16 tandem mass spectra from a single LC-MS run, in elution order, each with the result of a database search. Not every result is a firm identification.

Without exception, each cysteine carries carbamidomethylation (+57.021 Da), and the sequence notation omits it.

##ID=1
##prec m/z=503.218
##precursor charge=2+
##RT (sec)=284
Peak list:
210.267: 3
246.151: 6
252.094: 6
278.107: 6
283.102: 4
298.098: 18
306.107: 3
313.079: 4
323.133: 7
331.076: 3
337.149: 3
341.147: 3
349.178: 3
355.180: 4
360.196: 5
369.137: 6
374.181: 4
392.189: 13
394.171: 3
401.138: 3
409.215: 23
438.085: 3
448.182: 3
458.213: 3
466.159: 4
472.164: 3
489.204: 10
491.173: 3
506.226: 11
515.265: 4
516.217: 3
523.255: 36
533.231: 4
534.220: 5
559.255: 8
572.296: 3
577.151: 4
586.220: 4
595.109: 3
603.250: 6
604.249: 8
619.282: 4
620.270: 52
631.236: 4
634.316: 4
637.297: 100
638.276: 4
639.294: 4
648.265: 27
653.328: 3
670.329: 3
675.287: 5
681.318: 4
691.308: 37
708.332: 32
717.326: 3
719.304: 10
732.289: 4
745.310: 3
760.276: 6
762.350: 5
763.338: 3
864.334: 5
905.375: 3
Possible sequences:
1. [-18.0106]-EDAANNYAR | fair
Ions assigned:
246.151,y2
409.215,y3
523.255,y4
637.297,y5
708.332,y6
298.098,b3
369.137,b4
760.276,b7
392.189,y3-NH3
506.226,y4-NH3
620.270,y5-NH3
691.308,y6-NH3
762.350,y7-NH3
466.159,b5-NH3
732.289,a7

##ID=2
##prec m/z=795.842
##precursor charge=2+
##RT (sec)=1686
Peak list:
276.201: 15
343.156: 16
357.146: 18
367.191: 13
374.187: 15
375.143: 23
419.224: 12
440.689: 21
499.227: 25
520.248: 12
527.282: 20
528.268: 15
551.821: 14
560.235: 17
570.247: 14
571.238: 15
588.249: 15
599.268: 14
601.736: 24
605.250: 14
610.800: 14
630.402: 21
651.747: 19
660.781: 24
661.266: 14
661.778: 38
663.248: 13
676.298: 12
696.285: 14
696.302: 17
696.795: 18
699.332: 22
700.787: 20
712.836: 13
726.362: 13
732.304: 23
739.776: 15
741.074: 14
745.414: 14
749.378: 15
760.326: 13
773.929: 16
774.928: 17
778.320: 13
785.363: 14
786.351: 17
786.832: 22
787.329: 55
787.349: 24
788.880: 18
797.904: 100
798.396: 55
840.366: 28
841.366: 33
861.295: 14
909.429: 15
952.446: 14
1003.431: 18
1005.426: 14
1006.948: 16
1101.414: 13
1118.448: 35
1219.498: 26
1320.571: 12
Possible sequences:
1. GAAATTDYNNNHEGR | good
Matched intensity: 23% | Termini: one end was not made by the enzyme
Ions assigned:
840.366,y7
1003.431,y8
1118.448,y9
1219.498,y10
1320.571,y11
660.781,y11(2+)
696.302,y12(2+)
1101.414,y9-NH3
601.736,y10-NH3(2+)
570.247,b7-H2O
786.832,precursor-H2O(2+)
787.329,precursor-NH3(2+)

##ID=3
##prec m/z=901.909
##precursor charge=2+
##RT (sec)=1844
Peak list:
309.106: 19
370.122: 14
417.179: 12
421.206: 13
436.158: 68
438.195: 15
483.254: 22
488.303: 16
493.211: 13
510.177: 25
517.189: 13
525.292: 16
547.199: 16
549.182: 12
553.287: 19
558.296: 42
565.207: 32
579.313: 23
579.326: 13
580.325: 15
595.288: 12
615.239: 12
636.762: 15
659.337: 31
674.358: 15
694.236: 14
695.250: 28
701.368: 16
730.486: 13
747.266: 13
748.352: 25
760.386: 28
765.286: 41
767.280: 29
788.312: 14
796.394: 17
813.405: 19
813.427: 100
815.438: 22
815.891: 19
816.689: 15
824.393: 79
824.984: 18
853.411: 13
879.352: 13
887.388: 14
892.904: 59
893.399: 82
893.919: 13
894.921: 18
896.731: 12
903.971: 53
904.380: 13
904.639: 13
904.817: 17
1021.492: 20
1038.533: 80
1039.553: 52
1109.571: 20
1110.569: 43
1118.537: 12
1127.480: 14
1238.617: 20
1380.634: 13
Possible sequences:
1. CFQEEAPQPHYQLR | good
Matched intensity: 39% | Termini: one end was not made by the enzyme
Ions assigned:
579.326,y4
813.427,y6
1038.533,y8
1109.571,y9
1238.617,y10
748.352,y12(2+)
436.158,b3
565.207,b4
694.236,b5
765.286,b6
796.394,y6-NH3
1021.492,y8-NH3
547.199,b4-H2O
747.266,b6-H2O
892.904,precursor-H2O(2+)
893.399,precursor-NH3(2+)

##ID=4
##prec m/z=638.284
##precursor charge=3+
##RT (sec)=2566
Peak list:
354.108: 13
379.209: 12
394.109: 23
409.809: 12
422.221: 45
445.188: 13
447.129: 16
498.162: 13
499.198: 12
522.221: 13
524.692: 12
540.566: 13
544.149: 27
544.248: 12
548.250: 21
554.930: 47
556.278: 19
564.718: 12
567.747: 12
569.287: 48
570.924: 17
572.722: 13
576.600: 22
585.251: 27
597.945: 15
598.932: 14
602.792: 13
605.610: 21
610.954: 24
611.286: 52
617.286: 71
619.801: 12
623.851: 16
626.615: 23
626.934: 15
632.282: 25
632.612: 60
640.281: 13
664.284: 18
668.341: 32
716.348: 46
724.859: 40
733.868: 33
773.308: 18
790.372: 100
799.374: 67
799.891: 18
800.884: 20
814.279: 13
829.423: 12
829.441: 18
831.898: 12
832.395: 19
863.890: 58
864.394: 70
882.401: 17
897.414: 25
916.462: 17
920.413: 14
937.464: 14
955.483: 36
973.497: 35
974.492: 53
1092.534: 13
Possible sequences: no peptide assigned

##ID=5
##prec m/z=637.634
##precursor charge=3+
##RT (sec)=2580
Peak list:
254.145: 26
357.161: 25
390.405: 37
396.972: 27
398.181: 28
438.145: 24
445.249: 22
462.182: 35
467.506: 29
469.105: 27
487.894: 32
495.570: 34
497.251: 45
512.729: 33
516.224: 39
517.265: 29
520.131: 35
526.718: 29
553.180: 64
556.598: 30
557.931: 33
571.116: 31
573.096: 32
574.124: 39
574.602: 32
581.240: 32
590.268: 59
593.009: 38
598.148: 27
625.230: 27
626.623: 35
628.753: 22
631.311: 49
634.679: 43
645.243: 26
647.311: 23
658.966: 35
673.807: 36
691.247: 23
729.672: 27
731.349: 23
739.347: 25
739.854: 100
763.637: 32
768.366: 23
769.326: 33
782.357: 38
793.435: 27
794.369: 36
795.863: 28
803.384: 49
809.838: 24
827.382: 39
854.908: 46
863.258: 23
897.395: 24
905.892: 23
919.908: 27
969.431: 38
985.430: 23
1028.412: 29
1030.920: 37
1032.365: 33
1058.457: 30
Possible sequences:
1. GFTQWLCHLHNEVNR | fair
Ions assigned:
517.265,y4
631.311,y5
768.366,y6
739.347,y11(2+)
803.384,y12(2+)
794.369,y12-H2O(2+)

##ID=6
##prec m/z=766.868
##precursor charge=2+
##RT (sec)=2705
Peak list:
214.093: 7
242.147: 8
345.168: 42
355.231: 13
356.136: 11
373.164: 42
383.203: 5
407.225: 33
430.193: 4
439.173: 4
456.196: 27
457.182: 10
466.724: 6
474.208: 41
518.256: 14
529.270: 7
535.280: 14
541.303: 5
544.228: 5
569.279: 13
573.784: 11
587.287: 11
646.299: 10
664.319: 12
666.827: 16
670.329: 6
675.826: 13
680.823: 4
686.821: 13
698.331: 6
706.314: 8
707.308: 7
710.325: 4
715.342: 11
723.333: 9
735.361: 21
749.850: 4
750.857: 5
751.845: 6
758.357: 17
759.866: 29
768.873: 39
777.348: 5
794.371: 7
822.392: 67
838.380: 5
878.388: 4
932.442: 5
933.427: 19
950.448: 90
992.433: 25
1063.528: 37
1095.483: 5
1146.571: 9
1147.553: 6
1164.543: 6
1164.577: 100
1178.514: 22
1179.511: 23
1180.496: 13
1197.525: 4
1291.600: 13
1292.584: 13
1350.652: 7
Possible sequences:
1. LQIWD[-18.0106]TAGQESFR | speculative
2. LQIWDT[-18.0106]AGQESFR | speculative
Ions assigned for the first candidate:
723.333,y6
794.371,y7
992.433,y9
1178.514,y10
1291.600,y11
646.299,y11(2+)
710.325,y12(2+)
242.147,b2
355.231,b3
541.303,b4
706.314,y6-NH3
777.348,y7-NH3
878.388,y8-NH3
758.357,precursor-NH3(2+)
1179.511,y10 M+1

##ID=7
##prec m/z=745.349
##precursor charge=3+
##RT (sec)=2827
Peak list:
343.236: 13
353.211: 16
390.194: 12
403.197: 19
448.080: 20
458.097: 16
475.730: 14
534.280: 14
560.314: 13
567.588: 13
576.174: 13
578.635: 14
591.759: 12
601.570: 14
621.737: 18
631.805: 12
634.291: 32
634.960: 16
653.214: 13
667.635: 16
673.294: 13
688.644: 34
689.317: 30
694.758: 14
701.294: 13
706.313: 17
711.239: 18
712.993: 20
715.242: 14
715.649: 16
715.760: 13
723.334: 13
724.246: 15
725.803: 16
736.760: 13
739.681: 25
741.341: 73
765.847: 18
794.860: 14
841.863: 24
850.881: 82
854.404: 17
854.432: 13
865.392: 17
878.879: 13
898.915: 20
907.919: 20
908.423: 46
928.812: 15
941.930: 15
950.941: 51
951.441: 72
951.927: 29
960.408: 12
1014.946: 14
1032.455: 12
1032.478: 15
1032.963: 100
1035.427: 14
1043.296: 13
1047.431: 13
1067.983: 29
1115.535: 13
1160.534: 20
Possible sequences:
1. VAYSLN[+0.9840]GHEFNFIHDVNEK | good
Matched intensity: 43%
Ions assigned:
390.194,y3
741.341,y6
854.432,y7
1115.535,y9
631.805,y10(2+)
850.881,y14(2+)
950.941,y16(2+)
634.291,y16(3+)
1032.478,y17(2+)
688.644,y17(3+)
1067.983,y18(2+)
534.280,b5
723.334,y6-H2O
841.863,y14-H2O(2+)
898.915,y15-NH3(2+)
941.930,y16-H2O(2+)
403.197,b4-H2O
689.317,b7-NH3
739.681,precursor-NH3(3+)
951.441,y16(2+) M+1

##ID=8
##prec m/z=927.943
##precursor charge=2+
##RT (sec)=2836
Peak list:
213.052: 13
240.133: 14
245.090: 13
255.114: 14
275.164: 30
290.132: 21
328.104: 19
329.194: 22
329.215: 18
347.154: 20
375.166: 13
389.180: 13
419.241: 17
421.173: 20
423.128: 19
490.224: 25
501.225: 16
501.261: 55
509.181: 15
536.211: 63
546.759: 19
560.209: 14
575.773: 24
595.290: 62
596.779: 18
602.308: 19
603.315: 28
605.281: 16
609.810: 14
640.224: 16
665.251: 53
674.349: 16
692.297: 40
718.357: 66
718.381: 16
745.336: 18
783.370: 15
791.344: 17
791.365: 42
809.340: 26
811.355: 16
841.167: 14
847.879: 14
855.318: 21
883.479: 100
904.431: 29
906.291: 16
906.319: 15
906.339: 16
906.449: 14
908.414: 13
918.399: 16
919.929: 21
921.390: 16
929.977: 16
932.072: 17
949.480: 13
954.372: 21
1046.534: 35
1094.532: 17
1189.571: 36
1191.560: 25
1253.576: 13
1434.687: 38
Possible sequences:
1. TSTMPYQYPALTPEQK | fair
Ions assigned:
501.261,y4
602.308,y5
883.479,y8
1046.534,y9
783.370,y13(2+)
290.132,b3
421.173,b4
809.340,b7
1253.576,b11
389.180,int. PYQ

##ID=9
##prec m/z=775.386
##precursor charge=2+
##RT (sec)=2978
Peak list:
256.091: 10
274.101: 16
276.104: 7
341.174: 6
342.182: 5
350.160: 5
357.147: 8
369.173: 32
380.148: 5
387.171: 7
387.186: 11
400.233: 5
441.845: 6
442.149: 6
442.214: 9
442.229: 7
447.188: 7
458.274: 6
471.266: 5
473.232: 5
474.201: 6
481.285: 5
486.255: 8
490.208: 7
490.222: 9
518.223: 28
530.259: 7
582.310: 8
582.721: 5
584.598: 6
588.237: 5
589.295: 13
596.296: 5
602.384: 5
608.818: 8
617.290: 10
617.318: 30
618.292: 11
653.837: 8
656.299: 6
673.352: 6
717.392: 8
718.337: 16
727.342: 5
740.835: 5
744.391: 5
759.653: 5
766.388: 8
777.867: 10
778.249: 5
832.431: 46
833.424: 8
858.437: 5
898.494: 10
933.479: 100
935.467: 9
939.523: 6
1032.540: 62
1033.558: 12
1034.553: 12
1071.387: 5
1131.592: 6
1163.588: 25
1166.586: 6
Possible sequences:
1. DASLMVTN[+0.9840]DGATILK | good
Matched intensity: 52%
Ions assigned:
602.384,y6
832.431,y8
933.479,y9
1032.540,y10
1163.588,y11
274.101,b3
387.186,b4
518.223,b5
617.290,b6
718.337,b7
673.352,y13-H2O(2+)
256.091,b3-H2O
369.173,b4-H2O
589.295,a6
447.188,int. MVTN[+0.9840]

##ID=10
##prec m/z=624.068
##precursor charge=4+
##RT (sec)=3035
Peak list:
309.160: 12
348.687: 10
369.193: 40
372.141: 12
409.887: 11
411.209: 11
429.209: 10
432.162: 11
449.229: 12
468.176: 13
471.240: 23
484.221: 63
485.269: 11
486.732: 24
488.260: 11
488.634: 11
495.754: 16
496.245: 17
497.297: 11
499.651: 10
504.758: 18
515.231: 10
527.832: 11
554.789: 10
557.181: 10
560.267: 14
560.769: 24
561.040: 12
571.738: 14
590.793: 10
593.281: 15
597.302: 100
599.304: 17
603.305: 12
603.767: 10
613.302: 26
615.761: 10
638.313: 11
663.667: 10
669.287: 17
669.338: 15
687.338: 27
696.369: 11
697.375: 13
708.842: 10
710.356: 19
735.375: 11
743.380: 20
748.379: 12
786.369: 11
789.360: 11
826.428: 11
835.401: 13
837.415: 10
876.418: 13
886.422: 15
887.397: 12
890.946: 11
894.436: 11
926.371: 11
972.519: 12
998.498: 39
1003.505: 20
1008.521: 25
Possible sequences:
1. PGVPHPDIQFHFLPSQVIDHGR | good
Matched intensity: 41% | Termini: one end was not made by the enzyme
Ions assigned:
369.193,y3
484.221,y4
597.302,y5
696.369,y6
348.687,y6(2+)
1008.521,y9
504.758,y9(2+)
1003.505,y17(2+)
669.338,y17(3+)
488.260,b5
471.240,b9(2+)
613.302,b11(2+)
743.380,b13(2+)
894.436,y8-NH3
495.754,y9-H2O(2+)
496.245,y9-NH3(2+)
890.946,b16-NH3(2+)

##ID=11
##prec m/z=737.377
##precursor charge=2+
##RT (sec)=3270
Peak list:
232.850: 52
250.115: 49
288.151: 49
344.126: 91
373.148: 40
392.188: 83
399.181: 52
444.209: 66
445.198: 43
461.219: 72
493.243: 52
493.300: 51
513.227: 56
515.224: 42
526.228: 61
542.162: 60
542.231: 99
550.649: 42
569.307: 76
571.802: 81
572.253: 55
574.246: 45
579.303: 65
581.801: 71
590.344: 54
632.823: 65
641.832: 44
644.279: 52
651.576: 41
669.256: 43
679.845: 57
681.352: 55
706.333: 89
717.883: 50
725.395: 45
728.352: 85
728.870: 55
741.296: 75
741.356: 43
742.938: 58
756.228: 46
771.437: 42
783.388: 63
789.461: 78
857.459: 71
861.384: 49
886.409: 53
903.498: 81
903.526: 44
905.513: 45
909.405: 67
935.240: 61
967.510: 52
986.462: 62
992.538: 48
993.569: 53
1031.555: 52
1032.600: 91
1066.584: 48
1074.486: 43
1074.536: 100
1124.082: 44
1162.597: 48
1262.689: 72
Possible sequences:
1. PDMVQNTVSELIK | tentative
Ions assigned:
789.461,y7
903.526,y8
1031.555,y9
344.126,b3
679.845,y12-H2O(2+)
728.870,precursor-NH3(2+)

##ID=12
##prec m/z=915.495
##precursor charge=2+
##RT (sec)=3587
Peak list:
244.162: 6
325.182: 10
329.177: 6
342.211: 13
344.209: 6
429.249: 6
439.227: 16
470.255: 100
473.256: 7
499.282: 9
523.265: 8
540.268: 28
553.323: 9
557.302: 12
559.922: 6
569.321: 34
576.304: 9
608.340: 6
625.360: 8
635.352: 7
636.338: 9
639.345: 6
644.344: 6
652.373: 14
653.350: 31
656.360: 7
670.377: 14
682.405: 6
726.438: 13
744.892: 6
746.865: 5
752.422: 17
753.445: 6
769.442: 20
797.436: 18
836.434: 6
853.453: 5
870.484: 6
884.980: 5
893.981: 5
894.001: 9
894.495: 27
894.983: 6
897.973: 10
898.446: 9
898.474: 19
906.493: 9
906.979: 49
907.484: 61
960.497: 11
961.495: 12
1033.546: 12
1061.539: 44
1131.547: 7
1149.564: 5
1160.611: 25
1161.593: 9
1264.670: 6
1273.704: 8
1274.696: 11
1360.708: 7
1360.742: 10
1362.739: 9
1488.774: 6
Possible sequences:
1. K[+43.0058]GINTLVTYDLVPEPK | tentative
2. [+43.0058]-KGINTLVTYDLVPEPK | tentative
Ions assigned for the first candidate:
244.162,y2
470.255,y4
569.321,y5
682.405,y6
797.436,y7
960.497,y8
1061.539,y9
1160.611,y10
1273.704,y11
1488.774,y13
744.892,y13(2+)
342.211,b3
557.302,b5
670.377,b6
769.442,b7
870.484,b8
1033.546,b9
1360.742,b12
325.182,b3-NH3
439.227,b4-NH3
540.268,b5-NH3
652.373,b6-H2O
653.350,b6-NH3
752.422,b7-NH3
853.453,b8-NH3
1131.547,b10-NH3
906.493,precursor-H2O(2+)
906.979,precursor-NH3(2+)
329.177,int. INT
907.484,precursor-NH3(2+) M+1
961.495,y8 M+1

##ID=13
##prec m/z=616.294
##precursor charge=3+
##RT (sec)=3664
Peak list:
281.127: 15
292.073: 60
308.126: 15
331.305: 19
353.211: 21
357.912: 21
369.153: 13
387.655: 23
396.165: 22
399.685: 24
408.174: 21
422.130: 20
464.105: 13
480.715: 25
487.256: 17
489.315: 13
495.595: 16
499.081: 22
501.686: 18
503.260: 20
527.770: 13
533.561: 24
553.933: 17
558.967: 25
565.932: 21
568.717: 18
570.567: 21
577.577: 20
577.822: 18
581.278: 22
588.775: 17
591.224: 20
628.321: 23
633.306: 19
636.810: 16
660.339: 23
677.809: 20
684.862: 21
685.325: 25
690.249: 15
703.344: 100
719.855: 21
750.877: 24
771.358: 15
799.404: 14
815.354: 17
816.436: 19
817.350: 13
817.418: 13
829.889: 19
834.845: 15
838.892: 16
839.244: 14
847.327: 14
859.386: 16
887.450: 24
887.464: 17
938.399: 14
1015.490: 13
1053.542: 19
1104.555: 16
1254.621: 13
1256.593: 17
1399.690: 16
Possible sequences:
1. AVCMLSNT[-18.0106]TAIAEAWAR | speculative
2. AVCMLSNTT[-18.0106]AIAEAWAR | speculative
3. AVCMLS[-18.0106]NTTAIAEAWAR | speculative
Ions assigned for the first candidate:
503.260,y4
703.344,y6
816.436,y7
887.464,y8
636.810,y12(2+)
838.892,y15(2+)
859.386,b8
685.325,y6-H2O
799.404,y7-NH3
1053.542,y10-H2O
527.770,y10-NH3(2+)
1254.621,y12-H2O
684.862,y13-NH3(2+)
829.889,y15-H2O(2+)

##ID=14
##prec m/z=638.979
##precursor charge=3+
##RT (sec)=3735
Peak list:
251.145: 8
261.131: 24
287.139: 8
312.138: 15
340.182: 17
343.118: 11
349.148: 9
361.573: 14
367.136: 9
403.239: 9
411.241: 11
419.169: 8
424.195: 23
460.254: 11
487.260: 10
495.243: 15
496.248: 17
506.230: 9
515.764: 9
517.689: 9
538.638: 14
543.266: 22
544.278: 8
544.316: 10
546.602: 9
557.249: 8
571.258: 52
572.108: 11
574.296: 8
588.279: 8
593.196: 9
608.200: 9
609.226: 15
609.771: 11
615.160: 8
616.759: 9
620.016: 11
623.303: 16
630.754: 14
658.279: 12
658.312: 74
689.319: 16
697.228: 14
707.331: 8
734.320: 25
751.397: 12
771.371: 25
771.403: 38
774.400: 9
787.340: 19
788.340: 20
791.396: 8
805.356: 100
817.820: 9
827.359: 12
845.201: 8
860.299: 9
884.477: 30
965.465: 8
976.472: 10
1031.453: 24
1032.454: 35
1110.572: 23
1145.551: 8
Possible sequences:
1. [+26.0157]-HPYFYAPELLYYANK | fair
Ions assigned:
495.243,y4
658.312,y5
771.403,y6
884.477,y7
1110.572,y9
261.131,b2
424.195,b3
571.258,b4
734.320,b5
805.356,b6
1031.453,b8
787.340,b6-H2O
543.266,a4
340.182,int. PEL
349.148,int. YAN

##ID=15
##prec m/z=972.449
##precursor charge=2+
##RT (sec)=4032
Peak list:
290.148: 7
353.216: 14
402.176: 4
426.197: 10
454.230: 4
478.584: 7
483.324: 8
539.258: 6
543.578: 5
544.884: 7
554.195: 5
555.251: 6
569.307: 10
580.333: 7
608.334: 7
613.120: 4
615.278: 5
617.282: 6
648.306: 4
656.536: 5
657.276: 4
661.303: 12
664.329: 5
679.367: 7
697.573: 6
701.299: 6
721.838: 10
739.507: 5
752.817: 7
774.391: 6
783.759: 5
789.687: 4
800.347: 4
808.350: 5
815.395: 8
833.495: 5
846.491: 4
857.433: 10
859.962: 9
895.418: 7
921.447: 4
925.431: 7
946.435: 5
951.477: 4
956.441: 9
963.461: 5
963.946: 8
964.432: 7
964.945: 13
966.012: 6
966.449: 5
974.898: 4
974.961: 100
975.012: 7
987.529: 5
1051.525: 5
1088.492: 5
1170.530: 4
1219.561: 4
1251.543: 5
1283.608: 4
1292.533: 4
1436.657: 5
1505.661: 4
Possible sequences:
1. GGIVLANACGPCIGQWDR | tentative
Ions assigned:
290.148,y2
661.303,y5
774.391,y6
1088.492,y9
752.817,y13(2+)
1170.530,b12
1283.608,b13
800.347,y14-H2O(2+)
608.334,b7-NH3
679.367,b8-NH3
963.461,precursor-H2O(2+)
963.946,precursor-NH3(2+)

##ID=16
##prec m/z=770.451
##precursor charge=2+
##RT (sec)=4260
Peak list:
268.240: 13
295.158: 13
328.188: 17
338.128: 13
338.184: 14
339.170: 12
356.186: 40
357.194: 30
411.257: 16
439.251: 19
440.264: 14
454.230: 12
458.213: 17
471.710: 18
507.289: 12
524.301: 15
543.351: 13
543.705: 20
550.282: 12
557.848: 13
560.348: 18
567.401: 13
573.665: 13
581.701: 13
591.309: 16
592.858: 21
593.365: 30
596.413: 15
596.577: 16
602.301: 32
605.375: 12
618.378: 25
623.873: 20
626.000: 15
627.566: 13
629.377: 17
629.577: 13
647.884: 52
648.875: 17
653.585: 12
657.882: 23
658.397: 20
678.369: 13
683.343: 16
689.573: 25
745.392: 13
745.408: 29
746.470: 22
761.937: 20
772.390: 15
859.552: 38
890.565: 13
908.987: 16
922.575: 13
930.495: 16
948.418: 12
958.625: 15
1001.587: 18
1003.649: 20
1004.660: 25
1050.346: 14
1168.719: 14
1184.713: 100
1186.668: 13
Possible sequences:
1. NIQPEVLKPLLLY | fair
Ions assigned:
295.158,y2
618.378,y5
746.470,y6
859.552,y7
958.625,y8
1184.713,y10
592.858,y10(2+)
356.186,b3
647.884,y11-H2O(2+)
761.937,precursor-NH3(2+)
439.251,int. PEVL

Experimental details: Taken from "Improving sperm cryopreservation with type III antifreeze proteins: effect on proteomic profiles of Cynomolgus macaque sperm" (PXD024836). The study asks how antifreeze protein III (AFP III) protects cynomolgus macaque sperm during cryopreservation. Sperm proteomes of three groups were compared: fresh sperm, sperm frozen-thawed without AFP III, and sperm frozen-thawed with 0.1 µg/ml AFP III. Protease: trypsin. Mass spectrometer used: timsTOF Pro.